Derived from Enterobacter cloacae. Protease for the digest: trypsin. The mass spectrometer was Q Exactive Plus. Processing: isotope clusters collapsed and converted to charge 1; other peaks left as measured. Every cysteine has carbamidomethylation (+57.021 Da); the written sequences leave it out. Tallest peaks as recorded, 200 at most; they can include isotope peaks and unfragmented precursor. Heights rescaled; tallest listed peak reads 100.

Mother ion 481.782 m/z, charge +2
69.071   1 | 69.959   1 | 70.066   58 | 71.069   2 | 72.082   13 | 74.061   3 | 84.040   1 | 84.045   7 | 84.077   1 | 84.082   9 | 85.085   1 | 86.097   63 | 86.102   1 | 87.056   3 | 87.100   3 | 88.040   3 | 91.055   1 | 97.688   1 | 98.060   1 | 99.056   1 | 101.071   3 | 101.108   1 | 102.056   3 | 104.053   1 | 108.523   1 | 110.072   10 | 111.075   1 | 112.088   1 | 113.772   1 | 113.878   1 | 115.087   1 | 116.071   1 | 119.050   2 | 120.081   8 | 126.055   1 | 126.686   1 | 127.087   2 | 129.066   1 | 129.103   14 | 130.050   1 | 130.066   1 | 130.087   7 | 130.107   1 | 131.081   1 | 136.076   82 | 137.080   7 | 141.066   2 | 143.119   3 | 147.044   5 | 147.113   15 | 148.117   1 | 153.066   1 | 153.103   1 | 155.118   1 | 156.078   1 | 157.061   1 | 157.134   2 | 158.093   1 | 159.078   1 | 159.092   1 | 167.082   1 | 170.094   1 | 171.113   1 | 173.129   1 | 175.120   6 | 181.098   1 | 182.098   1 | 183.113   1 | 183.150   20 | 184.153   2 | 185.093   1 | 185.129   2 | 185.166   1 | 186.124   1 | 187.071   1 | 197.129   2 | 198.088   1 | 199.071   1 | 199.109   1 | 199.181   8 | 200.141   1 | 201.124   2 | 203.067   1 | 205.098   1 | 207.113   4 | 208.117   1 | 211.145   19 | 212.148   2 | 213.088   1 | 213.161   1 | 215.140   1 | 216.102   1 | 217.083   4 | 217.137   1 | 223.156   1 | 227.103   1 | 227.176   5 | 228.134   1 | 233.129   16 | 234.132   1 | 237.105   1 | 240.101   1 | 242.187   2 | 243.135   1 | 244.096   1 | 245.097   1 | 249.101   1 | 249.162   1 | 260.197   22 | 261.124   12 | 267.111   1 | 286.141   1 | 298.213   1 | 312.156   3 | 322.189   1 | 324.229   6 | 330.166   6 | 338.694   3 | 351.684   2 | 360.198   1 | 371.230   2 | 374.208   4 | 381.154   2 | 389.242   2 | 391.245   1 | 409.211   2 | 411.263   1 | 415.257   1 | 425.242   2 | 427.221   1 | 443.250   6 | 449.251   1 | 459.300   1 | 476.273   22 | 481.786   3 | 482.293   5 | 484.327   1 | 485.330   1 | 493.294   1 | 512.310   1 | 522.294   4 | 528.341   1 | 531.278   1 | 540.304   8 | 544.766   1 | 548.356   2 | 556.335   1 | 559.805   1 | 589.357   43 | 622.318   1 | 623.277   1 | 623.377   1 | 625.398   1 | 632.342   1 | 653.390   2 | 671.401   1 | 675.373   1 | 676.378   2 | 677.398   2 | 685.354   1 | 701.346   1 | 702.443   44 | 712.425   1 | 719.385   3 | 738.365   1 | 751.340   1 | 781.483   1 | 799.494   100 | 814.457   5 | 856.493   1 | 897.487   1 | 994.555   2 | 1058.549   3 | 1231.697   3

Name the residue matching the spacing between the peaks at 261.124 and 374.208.
A residue mass of 113.084, that of leucine or isoleucine (L/I), matches the observed gap of 113.084.

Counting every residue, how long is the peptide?
Residue count: 8.

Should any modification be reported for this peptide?
Nope.

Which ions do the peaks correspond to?
147.113 y1, 260.197 y2, 389.242 y3, 476.273 y4, 589.357 y5, 702.443 y6, 799.494 y7, 261.124 b2, 374.208 b3, 129.103 y1-H2O, 130.087 y1-NH3, 242.187 y2-H2O, 371.230 y3-H2O, 781.483 y7-H2O, 391.245 y7-H2O²⁺, 685.354 b6-H2O, 233.129 a2, 481.786 p²⁺, 173.129 IS-CO internal, 183.113 IS-H2O internal, 183.150 PL-CO internal, 199.071 SE-H2O internal, 199.181 LI-CO internal, 201.124 IS internal, 211.145 PL internal, 215.140 EL-CO internal, 217.083 SE internal, 227.176 LI internal, 243.135 EL internal, 312.156 ISE-H2O internal, 324.229 PLI internal, 330.166 ISE internal, 411.263 PLIS internal, 443.250 LISE internal, 540.304 PLISE internal, 653.390 PLISEL internal, 70.066 immonium P, 84.045 immonium E-H2O, 84.082 immonium K-NH3, 86.097 immonium L/I, 101.108 immonium K, 102.056 immonium E, 136.076 immonium Y, 71.069 immonium P iso1, 85.085 immonium K-NH3 iso1, 87.100 immonium L/I iso1, 137.080 immonium Y iso1, 148.117 y1 iso1, 184.153 PL-CO internal iso1, 212.148 PL internal iso1, 234.132 a2 iso1

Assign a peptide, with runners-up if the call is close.
#1 YPLISELK (0.99)

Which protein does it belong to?
Aldehyde-alcohol dehydrogenase (TUM16652_51110, A0ABD0C225), residues 848 to 855; number of other genes with the same peptide: 9.